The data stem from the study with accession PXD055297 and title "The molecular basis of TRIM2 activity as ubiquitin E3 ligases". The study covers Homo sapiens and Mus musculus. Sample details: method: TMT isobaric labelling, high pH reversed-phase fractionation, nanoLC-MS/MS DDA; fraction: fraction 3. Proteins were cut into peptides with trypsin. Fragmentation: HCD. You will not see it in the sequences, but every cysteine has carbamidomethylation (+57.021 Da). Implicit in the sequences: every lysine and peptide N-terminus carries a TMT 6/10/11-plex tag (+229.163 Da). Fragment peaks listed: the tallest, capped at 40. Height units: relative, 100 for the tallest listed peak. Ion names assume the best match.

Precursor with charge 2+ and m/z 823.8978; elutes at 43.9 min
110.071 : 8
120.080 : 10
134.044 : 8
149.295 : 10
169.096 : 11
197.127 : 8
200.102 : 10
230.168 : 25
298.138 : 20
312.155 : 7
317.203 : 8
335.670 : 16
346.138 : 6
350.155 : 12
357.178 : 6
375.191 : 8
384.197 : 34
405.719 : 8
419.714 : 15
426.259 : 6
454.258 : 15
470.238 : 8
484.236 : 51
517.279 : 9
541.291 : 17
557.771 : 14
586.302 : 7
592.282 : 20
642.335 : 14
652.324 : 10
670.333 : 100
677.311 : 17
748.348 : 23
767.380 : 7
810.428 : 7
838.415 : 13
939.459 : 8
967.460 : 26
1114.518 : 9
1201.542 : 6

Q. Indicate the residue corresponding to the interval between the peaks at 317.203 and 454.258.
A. The interval measures 137.055 and matches histidine (H), residue mass 137.059.

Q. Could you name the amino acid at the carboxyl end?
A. That is aspartate (D).

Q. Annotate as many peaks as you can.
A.
* 134.044 = y1 +D
* 375.191 = y3 +QL
* 317.203 = b1 +S
* 454.258 = b2 +H
* 541.291 = b3 +S
* 670.333 = b4 +E
* 767.380 = b5 +P
* 838.415 = b6 +A
* 419.714 = b6^2
* 967.460 = b7 +E
* 484.236 = b7^2
* 1114.518 = b8 +F
* 557.771 = b8^2
* 1201.542 = b9 +S
* 357.178 = y3-H2O
* 652.324 = b4-H2O
* 592.282 = b9-H2O^2
* 426.259 = a2
* 642.335 = a4
* 810.428 = a6
* 169.096 = int PA
* 200.102 = int AQ
* 298.138 = int EPA
* 110.071 = imm(H)
* 120.080 = imm(F)
* 230.168 = intact tag

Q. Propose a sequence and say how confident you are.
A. SHSEPAEFSAQLD [0.99]

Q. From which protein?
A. 3-mercaptopyruvate sulfurtransferase (Mpst, Q99J99, Mus musculus), residues 147 to 159.

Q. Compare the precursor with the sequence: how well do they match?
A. The m/z calculates to 823.8966, so the error is +1.4 ppm.

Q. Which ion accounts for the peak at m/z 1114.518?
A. Peak m/z 1114.518 -> b8: the first 8 residues (SHSEPAEF), charge 1+.